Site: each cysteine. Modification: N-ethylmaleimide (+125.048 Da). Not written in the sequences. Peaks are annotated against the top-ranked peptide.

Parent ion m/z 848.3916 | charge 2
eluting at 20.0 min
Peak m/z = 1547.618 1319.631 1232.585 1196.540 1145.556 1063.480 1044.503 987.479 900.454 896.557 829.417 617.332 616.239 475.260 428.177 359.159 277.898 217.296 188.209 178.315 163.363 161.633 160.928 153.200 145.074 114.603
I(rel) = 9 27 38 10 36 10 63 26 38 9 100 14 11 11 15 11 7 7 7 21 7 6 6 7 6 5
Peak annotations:
  359.159 b(4)-H2O
  475.260 y(5)
  617.332 y(7)
  829.417 y(9)
  900.454 y(10)
  987.479 y(11)
  1044.503 y(12)
  1145.556 y(13)
  1232.585 y(14)
  1319.631 y(15)
Ranked matches:
#1 TSSTSSTGSAPDAAGGSVR, 99%
Chemical formula: C65H110N22O31
Theoretical neutral mass: 1694.7707 Da
Matched intensity: 72%
Source protein: BY PROTMAP: gi|472588354|gb|EMS25826.1| chromatin SPT2 family protein [Rhodosporidium toruloides NP11] gi|647396145|emb|CDR38168.1| RHTO0S03e04962g1_1 [Rhodosporidium toruloides] (FGENESH: predicted gene_1.664, A0A0K3C7K9)
Organism: Rhodotorula toruloides

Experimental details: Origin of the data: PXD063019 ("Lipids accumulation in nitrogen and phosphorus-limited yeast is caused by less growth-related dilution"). Species listed for the study: Yarrowia lipolytica and Rhodotorula toruloides. Sample details: strain: IFO0880; material: cells; method: label-free data-dependent acquisition, Orbitrap Fusion Lumos. Digestion enzyme: trypsin. Fragmented by HCD.